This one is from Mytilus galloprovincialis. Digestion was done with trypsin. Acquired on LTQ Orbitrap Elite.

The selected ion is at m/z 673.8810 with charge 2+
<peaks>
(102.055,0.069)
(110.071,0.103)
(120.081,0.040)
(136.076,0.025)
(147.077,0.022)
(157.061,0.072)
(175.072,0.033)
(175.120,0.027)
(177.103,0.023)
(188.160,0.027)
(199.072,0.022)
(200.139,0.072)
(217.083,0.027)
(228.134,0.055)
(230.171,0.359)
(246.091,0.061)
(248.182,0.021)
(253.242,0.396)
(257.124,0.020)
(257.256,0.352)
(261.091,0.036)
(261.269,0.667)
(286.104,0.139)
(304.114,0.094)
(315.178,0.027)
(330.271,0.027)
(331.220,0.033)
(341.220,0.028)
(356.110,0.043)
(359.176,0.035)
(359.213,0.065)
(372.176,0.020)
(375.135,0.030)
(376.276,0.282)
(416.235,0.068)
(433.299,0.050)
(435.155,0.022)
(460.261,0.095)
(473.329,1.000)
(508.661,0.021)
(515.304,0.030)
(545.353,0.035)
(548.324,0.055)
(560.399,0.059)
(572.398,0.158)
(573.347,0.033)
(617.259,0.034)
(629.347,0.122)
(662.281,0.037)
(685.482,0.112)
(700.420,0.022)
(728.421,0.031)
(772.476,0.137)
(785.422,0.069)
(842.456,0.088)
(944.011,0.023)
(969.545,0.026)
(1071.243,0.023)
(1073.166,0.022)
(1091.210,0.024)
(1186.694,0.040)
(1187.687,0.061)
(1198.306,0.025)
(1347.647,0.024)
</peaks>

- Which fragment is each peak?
  - 376.276: y1 +K[TMT6plex]
- 473.329: y2 +P
- 572.398: y3 +V
- 685.482: y4 +L
- 175.072: b2 +SS
- 304.114: b3 +E
- 435.155: b4 +M
- 662.281: b6 +NI
- 157.061: b2-H2O
- 286.104: b3-H2O
- 147.077: a2
- 341.220: internal-NIL
- 359.176: internal-MNI
- 375.135: internal-EMN
- 102.055: immonium E
- 230.171: tag ion

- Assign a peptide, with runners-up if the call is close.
  SSEMNILVPK[TMT6plex] [0.99]

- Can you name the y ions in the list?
  y1, y2, y3 and y4.

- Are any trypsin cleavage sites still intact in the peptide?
  Missed sites: 0.

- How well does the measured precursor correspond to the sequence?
  The theoretical m/z is 673.8812, which gives an error of -0.3 ppm.

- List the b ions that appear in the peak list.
  b2, b3, b4 and b6.